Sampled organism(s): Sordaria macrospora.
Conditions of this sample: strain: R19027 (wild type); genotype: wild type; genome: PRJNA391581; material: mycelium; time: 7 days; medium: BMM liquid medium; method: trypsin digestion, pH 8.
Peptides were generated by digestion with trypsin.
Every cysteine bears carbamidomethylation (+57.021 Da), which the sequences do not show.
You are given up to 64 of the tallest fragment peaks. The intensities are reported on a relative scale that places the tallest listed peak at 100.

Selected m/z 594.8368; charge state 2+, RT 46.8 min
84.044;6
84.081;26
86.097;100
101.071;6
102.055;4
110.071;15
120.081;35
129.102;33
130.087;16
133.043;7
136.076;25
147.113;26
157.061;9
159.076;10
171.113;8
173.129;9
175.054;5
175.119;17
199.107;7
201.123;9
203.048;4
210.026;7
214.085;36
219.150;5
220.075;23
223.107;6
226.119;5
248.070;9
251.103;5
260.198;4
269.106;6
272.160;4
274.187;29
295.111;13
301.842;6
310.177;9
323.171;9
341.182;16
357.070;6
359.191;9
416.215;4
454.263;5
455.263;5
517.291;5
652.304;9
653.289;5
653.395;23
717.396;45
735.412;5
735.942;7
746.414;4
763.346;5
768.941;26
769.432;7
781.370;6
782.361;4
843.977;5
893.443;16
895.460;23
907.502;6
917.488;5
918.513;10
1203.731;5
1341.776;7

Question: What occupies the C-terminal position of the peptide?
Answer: Lysine, i.e. K.

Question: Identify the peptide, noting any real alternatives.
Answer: TGLSLPVQM[+15.9949]VK 99%

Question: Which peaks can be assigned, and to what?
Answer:
ion	m/z
imm Q-NH3	84.04
imm K-NH3	84.08
imm L/I	86.10
imm Q	101.07
y1-H2O	129.10
y1-NH3	130.09
y1	147.11
b2	159.08
b3	272.16
b4-H2O	341.18
b4	359.19
b5-H2O	454.26
y6-CH4SO	653.40
y6	717.40